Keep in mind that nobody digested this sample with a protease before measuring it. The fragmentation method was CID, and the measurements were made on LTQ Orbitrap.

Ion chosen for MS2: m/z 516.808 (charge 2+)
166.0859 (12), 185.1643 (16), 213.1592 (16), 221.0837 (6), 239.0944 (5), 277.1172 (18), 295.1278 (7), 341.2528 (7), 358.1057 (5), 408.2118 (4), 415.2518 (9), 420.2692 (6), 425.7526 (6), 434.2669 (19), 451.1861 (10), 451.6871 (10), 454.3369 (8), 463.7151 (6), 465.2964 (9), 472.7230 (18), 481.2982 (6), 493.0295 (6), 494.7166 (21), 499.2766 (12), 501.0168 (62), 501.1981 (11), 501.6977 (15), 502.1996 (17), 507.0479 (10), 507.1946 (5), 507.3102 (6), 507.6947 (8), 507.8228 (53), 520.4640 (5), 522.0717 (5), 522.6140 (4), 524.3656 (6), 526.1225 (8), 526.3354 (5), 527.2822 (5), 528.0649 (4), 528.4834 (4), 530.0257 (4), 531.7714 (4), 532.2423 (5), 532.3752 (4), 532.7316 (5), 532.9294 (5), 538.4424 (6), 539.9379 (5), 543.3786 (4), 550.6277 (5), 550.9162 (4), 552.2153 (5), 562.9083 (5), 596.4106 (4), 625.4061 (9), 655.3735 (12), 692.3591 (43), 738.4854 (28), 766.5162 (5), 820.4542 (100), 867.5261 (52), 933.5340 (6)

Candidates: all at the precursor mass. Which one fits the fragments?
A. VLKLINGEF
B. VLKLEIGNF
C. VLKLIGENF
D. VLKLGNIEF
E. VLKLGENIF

Answer D: VLKLGNIEF.

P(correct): 0.99
What each peak is:
mz,ion
166.0859,y1
295.1278,y2
408.2118,y3
692.3591,y6
820.4542,y7
933.5340,y8
213.1592,b2
341.2528,b3
454.3369,b4
625.4061,b6
738.4854,b7
867.5261,b8
434.2669,b8²⁺
277.1172,y2-H2O
425.7526,b8-NH3²⁺
185.1643,a2